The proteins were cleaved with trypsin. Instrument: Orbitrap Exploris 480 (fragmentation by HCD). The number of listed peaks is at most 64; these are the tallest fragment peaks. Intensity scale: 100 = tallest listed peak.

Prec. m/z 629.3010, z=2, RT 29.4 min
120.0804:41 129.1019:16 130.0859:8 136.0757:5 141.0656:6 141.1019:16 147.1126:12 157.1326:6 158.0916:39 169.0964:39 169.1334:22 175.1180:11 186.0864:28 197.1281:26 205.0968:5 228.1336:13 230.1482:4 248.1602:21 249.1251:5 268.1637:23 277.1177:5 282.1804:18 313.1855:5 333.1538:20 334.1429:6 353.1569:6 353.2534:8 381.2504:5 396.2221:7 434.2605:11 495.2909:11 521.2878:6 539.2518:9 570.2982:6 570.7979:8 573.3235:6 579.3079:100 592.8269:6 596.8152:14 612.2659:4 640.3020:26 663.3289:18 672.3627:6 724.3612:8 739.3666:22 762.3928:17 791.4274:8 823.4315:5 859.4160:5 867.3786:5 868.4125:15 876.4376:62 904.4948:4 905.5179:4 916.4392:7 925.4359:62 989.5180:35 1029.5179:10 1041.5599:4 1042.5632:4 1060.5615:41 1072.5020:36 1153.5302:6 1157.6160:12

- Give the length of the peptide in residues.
  11 residues in total.

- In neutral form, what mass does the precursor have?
  Taking the proton mass 1.00728 off the m/z and then multiplying by 2 gives 1256.587 Da.

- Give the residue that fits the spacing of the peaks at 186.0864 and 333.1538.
  The residue mass of phenylalanine (F) is 147.0684, which matches the gap of 147.0674.

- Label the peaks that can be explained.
  y1 (175.1180), y4 (539.2518), y5 (640.3020), y6 (739.3666), y7 (868.4125), y8 (925.4359), y9 (1072.5020), b2 (186.0864), b3 (333.1538), a2 (158.0916), immonium F (120.0804), immonium Y (136.0757)

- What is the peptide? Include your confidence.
  NAFGEVTNYSR
ID confidence: 90%
Also possible: none found